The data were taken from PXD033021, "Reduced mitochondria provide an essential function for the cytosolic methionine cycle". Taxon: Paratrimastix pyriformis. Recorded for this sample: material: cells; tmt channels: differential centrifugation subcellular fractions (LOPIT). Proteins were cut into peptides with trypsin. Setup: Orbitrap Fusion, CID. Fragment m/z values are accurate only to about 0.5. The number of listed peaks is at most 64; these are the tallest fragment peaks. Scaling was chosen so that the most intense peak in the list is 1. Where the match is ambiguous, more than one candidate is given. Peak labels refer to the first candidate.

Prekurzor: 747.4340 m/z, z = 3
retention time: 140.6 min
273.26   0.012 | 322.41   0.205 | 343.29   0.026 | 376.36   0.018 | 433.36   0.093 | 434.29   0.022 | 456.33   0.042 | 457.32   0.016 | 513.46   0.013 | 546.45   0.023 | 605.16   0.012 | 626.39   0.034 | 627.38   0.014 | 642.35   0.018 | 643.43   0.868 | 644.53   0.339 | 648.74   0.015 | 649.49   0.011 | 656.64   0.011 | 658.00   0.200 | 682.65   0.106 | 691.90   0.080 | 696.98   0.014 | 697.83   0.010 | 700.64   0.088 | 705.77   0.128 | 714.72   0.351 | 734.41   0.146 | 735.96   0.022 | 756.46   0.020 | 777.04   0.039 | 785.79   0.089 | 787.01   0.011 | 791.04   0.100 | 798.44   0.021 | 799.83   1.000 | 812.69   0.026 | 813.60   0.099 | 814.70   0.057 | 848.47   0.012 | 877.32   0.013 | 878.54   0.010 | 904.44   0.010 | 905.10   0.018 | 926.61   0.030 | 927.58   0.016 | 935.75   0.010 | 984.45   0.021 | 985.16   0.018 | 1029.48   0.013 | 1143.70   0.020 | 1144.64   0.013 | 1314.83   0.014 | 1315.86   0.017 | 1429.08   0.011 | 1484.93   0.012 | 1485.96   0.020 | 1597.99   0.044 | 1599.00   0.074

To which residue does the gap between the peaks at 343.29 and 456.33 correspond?
The spacing of 113.04 matches leucine or isoleucine (L/I), whose residue mass is 113.08.

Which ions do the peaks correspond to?
y2 at 433.36, y3 at 546.45, y4 at 643.43, y4^2 at 322.41, y6 at 813.60, b1 at 343.29, b2 at 456.33, b6 at 798.44, b9 at 1143.70, b12^2 at 714.72, b14 at 1597.99, b14^2 at 799.83, b11^2 or y11^2 at 658.00, b12-H2O^2 or b12-NH3^2 at 705.77, y2 M+1 at 434.29, b2 M+1 at 457.32, y4 M+1 at 644.53, y6 M+1 at 814.70, b9 M+1 at 1144.64

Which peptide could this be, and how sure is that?
  (tmt)-ILGLGDQGC(cam)NGIGIPIGK(tmt)	99%

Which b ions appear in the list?
b1, b2, b6, b9, b12 and b14.

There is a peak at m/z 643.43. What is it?
At m/z 643.43: y4, corresponding to the last 4 residues (PIGK), charge 1+.

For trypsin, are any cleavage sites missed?
The peptide contains none.

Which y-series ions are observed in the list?
y2, y3, y4 and y6.